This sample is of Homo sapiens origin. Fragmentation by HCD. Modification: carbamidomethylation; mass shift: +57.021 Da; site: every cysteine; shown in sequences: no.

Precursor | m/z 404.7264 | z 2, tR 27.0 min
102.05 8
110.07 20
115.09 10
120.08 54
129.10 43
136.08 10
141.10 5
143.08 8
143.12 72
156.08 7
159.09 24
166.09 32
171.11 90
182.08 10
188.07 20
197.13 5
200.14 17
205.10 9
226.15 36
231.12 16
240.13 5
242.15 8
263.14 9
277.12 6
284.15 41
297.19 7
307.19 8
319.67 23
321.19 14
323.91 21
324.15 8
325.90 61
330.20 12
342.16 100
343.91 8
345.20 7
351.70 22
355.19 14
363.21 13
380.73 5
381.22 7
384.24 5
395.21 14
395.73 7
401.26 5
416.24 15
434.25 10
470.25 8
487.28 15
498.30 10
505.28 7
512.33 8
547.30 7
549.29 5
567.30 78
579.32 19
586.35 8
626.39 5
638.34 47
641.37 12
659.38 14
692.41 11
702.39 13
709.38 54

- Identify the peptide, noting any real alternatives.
  VAAPKHW - near certain

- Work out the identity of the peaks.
  205.10  y1
342.16  y2
470.25  y3
567.30  y4
284.15  y4++
638.34  y5
319.67  y5++
709.38  y6
355.19  y6++
171.11  b2
242.15  b3
324.15  y2-H2O
321.19  b4-H2O
586.35  b6-H2O
143.12  a2
115.09  int(AA-CO)
143.08  int(AA)
226.15  int(PK)
240.13  int(AAP)
297.19  int(APK)
363.21  int(PKH)
434.25  int(APKH)
110.07  imm(H)
159.09  imm(W)